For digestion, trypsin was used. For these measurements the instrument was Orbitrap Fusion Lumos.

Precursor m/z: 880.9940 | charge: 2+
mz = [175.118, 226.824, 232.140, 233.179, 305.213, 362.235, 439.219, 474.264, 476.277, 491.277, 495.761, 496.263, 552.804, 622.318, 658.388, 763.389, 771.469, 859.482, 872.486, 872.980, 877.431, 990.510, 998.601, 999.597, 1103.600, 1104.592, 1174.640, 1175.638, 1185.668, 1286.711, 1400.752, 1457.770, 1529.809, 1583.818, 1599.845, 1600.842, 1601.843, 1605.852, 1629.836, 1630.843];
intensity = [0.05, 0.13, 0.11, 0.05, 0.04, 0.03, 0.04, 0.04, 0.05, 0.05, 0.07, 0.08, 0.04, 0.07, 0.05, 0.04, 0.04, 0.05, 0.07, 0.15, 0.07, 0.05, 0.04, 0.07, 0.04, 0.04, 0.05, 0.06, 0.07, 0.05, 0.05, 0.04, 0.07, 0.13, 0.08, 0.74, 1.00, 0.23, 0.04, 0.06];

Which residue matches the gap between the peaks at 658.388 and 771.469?
gap=113.081; residue=leucine or isoleucine (L/I); residue mass=113.084

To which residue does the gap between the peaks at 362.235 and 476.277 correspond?
Peak-to-peak difference 114.042; matches asparagine (N), residue mass 114.043.

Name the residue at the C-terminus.
Arginine, symbol R.

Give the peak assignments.
175.118	y1
232.140	y2
305.213	whole tag
362.235	b1
474.264	y4
476.277	b2
658.388	y6
763.389	b5
771.469	y7
872.486	parent-NH3²⁺
877.431	b6
990.510	b7
998.601	y9
1103.600	b8
1174.640	b9
1175.638	b9 isotope

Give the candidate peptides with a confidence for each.
(tmtpro)-GNTGENLLALLEGR
Match probability: 0.99

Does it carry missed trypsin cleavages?
None were missed.